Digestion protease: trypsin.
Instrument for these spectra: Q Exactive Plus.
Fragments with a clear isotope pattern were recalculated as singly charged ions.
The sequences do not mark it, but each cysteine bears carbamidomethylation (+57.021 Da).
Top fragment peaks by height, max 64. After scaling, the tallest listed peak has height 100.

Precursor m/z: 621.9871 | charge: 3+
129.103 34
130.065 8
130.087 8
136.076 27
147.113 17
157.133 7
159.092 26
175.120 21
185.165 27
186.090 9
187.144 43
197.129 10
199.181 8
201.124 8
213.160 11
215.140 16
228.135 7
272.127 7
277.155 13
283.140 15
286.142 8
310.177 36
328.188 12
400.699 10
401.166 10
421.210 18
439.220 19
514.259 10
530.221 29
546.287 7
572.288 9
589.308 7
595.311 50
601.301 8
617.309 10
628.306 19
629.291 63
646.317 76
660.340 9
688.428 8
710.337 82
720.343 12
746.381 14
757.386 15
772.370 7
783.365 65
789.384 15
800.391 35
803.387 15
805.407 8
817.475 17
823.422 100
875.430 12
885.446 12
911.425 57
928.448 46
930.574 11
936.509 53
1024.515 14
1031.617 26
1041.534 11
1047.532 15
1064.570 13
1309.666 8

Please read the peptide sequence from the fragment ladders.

Given a precursor m/z of 621.9871 and a charge of 3+, the neutral mass equals 1862.939 Da.

y series, read from the C-terminus, starting from water plus a proton (19.018):
y1 147.113: +128.095 = K
y2 310.177: +163.064 = Y
y3 439.220: +129.043 = E
y 595.311: +156.091 = a gap (could be R, or G + V, in either order)
y 710.337: +115.026 = D
y 823.422: +113.085 = L/I
y 936.509: +113.087 = L/I
y 1064.570: +128.061 = Q
From the last y ion to the whole peptide (MH+): 799.38 = residues not identified by this step

b series, read from the N-terminus, beginning at a proton (1.007):
b 530.221: +529.214 = residues not identified by this step
b 629.291: +99.070 = V
b 800.391: +171.100 = K(+43.01)
b 928.448: +128.057 = Q
b 1041.534: +113.086 = L/I

Partial sequence: (529.214 Da)VK(+43.01)QLLD(156.091 Da)EYK. I and L are not distinguished.

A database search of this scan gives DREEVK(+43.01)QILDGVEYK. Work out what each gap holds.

DREE weighs 529.213, for the gap of 529.214.
GV weighs 156.090, for the gap of 156.091.
Calculated mass 1862.937 Da; observed 1862.939 Da.

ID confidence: 0.90
Labelled peaks: 823.422: y7, 710.337: y6, 783.365: b6-NH3, 629.291: b5, 911.425: b7-NH3, 936.509: y8, 595.311: y5, 928.448: b7, 310.177: y2, 800.391: b6, 129.103: y1-H2O, 530.221: b4, 136.076: Imm-Y, 439.220: y3, 421.210: y3-H2O, 147.113: y1, 1047.532: y9-NH3, 1024.515: b8-NH3, 1064.570: y9, 1041.534: b8, 401.166: int(DGVE), 514.259: int(REEV), 400.699: b6^2, 130.087: y1-NH3, 805.407: y7-H2O, 601.301: a5, 286.142: int(LDG), 272.127: int(DGV)